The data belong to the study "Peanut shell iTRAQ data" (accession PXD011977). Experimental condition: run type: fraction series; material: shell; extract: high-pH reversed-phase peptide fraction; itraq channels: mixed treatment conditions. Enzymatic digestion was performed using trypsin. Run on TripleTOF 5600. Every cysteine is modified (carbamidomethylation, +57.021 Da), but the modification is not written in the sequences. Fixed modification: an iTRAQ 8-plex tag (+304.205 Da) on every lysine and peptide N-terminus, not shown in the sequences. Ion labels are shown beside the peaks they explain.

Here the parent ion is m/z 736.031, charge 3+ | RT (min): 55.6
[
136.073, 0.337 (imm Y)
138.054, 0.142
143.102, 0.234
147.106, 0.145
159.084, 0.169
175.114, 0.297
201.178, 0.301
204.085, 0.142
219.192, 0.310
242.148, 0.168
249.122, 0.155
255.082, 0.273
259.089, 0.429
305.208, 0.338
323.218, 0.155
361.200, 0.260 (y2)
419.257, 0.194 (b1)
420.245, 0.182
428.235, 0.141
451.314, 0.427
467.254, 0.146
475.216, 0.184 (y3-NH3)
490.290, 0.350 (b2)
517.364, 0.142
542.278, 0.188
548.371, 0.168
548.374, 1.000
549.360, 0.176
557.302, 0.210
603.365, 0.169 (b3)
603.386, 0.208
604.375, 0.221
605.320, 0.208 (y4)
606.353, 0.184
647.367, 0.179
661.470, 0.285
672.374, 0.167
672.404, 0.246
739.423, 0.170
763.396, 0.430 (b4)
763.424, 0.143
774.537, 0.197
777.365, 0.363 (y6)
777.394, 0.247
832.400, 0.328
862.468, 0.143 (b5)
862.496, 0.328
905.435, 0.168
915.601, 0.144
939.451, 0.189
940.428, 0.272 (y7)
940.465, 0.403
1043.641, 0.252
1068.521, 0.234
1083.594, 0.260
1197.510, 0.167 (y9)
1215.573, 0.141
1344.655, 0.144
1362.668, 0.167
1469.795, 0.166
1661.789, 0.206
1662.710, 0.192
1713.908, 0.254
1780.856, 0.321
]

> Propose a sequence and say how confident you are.
NAICVFEQYGDIMWR
Match confidence: 0.99

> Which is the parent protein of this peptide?
Amine oxidase (Ahy_A01g000871, A0A445ELD2), residues 368 to 382; number of other genes with the same peptide: 1.

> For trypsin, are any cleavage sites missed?
There are none.